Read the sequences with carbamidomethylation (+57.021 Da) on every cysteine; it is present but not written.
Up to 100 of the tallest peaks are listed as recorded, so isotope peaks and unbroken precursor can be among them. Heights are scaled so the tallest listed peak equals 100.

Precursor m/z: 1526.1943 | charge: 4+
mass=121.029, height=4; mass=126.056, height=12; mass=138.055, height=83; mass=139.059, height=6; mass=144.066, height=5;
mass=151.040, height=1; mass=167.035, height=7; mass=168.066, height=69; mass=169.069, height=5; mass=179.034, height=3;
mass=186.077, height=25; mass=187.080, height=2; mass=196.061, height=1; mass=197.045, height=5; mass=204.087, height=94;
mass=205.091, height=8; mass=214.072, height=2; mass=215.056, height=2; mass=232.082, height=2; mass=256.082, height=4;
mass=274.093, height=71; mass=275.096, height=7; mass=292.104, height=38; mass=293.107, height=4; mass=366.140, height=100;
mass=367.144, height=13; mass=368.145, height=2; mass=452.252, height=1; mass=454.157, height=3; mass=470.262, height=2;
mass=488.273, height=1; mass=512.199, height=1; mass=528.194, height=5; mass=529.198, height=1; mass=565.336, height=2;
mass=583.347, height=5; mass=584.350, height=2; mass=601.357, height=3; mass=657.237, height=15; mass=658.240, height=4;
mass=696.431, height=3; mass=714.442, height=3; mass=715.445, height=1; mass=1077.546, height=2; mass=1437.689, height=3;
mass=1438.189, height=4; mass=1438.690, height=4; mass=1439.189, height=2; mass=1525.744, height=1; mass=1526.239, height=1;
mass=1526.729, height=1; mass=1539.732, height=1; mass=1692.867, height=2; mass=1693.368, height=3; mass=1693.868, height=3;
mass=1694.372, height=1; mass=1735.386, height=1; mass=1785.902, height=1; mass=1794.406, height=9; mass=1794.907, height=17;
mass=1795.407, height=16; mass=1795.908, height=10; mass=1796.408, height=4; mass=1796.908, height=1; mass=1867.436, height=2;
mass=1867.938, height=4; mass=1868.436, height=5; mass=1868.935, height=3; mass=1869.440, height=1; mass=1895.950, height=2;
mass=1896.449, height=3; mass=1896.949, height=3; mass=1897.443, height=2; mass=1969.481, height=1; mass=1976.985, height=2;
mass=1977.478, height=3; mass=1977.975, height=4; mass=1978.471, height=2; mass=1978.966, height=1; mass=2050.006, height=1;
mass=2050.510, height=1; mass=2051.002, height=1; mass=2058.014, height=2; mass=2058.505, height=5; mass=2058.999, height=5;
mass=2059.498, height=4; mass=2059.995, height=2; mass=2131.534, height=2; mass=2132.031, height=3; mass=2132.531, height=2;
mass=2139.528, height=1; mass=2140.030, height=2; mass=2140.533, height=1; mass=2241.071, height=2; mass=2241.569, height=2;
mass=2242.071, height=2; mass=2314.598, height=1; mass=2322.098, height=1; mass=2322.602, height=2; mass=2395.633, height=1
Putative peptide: unassigned

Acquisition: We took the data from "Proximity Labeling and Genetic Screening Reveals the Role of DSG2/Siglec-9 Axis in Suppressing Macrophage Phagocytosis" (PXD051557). The sample comes from Homo sapiens. Sample conditions: strain: A375 melanoma cell line; material: cells; extract: streptavidin enrichment of biotinylated proteins. The protease used was trypsin. Fragment spectra were generated by HCD and measured on Q Exactive.